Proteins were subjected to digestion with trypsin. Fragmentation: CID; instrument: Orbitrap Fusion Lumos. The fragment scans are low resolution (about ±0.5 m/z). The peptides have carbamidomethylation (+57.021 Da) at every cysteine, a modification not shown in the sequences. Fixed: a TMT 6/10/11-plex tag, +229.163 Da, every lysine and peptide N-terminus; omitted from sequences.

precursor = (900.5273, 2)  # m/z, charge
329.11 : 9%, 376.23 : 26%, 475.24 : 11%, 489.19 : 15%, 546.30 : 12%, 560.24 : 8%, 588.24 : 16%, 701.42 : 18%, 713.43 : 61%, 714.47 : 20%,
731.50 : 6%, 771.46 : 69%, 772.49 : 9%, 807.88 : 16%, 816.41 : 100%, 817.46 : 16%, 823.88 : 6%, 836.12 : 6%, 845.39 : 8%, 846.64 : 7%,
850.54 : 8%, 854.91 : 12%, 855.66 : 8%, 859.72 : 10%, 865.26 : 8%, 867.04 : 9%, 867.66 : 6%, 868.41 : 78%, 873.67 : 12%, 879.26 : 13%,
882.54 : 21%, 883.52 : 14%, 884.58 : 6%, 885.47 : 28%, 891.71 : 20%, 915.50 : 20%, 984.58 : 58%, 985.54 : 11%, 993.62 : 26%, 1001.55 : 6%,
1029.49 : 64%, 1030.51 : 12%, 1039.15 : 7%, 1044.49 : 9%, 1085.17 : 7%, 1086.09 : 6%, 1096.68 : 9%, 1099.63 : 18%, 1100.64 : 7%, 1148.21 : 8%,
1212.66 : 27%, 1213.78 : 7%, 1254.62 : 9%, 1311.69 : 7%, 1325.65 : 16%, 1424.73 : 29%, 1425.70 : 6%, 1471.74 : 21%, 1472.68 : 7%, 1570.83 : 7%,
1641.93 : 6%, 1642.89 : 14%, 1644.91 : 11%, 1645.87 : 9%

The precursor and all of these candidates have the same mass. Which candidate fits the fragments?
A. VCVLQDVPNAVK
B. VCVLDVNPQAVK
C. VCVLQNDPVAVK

Selected: B, VCVLDVNPQAVK. The b and y ion matches total 14 for A, 20 for B and 14 for C.

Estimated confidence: very strong
Peak assignments: y1 376.23, y2 475.24, y3 546.30, y5 771.46, y6 885.47, y7 984.58, y8 1099.63, y9 1212.66, y10 1311.69, y11 1471.74, b1 329.11, b2 489.19, b3 588.24, b4 701.42, b5 816.41, b6 915.50, b7 1029.49, b9 1254.62, b10 1325.65, b11 1424.73, y6-NH3 868.41, a3 560.24, a7 1001.55, precursor-H2O^2 891.71, y5 iso1 772.49, b5 iso1 817.46, y7 iso1 985.54, b7 iso1 1030.51, y8 iso1 1100.64, y9 iso1 1213.78, b11 iso1 1425.70, y11 iso1 1472.68